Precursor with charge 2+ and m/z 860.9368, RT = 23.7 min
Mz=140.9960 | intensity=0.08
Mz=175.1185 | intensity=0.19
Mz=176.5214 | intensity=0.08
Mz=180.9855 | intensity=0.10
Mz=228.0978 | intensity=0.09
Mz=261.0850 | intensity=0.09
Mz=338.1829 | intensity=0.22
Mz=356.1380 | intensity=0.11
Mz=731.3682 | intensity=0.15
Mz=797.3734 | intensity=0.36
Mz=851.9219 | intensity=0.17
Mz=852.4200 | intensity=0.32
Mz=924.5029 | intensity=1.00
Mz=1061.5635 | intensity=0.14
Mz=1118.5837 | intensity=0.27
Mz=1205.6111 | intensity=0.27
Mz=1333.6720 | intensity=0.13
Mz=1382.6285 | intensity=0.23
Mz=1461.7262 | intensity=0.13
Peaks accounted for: y1 +R at 175.1185, y8 at 924.5029, y9 +H at 1061.5635, y10 +G at 1118.5837, y11 +S at 1205.6111, y12 +Q at 1333.6720, y13 +Q at 1461.7262, y13^2+ at 731.3682, b7 at 797.3734, precursor-NH3^2+ at 852.4200
Suggested sequence: KMQQSGHPWSGPKPR (firm, 99%)
Modifications: none
Elemental formula: C75H117N25O20S
Error: -2.1 ppm
Share of listed intensity explained: 72%
Cleavages seen: 7 of 14
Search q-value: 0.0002
Protein match: Peroxisomal bifunctional enzyme (EHHADH, Q08426)
Taxon: Homo sapiens
Termini: one end was not made by the enzyme

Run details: The sample originates from Homo sapiens. Recorded for this sample: material: retinal pigment epithelium, organelle-enriched fraction; clinical group: early AMD (Minnesota Grading System stage 2). Enzyme used for proteolysis: trypsin. MS instrument: Orbitrap Fusion Lumos.